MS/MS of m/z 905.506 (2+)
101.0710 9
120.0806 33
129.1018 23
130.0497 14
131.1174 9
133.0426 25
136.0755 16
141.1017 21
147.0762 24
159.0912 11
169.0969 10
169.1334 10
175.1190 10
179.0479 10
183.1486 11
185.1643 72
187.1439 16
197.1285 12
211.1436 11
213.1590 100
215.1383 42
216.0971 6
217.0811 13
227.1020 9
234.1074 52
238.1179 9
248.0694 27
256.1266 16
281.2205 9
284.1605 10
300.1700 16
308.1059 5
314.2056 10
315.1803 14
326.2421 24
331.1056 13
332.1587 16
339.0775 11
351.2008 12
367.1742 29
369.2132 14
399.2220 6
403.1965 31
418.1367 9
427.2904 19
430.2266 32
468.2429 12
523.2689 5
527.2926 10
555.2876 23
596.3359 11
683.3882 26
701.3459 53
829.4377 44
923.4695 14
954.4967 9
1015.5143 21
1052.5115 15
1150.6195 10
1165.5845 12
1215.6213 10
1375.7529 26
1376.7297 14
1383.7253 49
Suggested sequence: LVLTPASLWKPSSPVSQ
Match probability: 99%
Chemical formula: C84H136N20O24
Calculated monoisotopic mass: 1809.0036 Da
Precursor neutral mass: 1808.997 Da
Specificity: one end was not made by the enzyme
Fragment annotation: {"101.0710": "immonium Q", "130.0497": "y1-NH3", "141.1017": "int. PA-CO", "147.0762": "y1", "159.0912": "immonium W", "169.0969": "int. PA", "169.1334": "int. PV-CO", "185.1643": "a2", "187.1439": "int. LT-CO", "197.1285": "int. PV", "213.1590": "b2", "215.1383": "int. LT", "216.0971": "y2-H2O", "217.0811": "y2-NH3", "234.1074": "y2", "238.1179": "int. PAS-H2O", "256.1266": "int. PAS", "284.1605": "int. SPV", "300.1700": "int. LW", "314.2056": "int. VLT", "315.1803": "int. WK", "326.2421": "b3", "369.2132": "int. PASL", "427.2904": "b4", "430.2266": "y4", "468.2429": "int. PSSPV", "555.2876": "int. PASLW", "683.3882": "int. PASLWK", "701.3459": "y7", "829.4377": "y8", "1015.5143": "y9", "1215.6213": "y11", "1383.7253": "y13"}

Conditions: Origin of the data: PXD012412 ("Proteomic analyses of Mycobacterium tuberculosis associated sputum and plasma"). Species in the dataset: Mycobacterium tuberculosis and Homo sapiens. Conditions of this sample: extract: FASP tryptic digest. The digestion used trypsin. MS/MS on Q Exactive, fragmentation by HCD.